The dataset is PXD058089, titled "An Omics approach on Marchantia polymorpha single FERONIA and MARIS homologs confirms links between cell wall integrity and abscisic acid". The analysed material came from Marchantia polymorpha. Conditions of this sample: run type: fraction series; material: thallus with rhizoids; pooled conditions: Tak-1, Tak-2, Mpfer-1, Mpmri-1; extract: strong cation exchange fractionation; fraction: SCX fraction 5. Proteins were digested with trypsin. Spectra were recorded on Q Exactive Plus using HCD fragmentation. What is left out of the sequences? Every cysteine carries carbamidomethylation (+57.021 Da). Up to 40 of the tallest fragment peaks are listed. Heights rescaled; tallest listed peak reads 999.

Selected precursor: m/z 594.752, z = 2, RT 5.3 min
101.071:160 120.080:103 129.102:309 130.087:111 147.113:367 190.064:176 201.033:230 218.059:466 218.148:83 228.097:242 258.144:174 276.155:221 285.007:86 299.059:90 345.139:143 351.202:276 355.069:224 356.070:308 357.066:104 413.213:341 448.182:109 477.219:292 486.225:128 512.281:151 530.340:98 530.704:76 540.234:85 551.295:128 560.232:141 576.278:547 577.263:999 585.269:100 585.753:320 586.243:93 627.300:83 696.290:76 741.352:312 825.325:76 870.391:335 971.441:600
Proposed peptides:
* GCTENDVHEK 99%
Mods: only the fixed ones
Chemical formula: C46H73N15O20S
Explained intensity: 47%
Cleavages seen: 7 of 9
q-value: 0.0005
Source protein: Uncharacterized protein (AXG93_777s1030, A0A176VRW4)
Location: 399-408
Species: Marchantia polymorpha
Residues the ladder does not order: G1-C2, N5-D6
Fragment assignments:
* 147.113 = y1
* 276.155 = y2
* 413.213 = y3
* 512.281 = y4
* 741.352 = y6
* 870.391 = y7
* 971.441 = y8
* 486.225 = y8++
* 218.059 = b2
* 129.102 = y1-H2O
* 130.087 = y1-NH3
* 258.144 = y2-H2O
* 477.219 = y8-H2O++
* 190.064 = a2
* 586.243 = prec-NH3++
* 345.139 = int(TEN)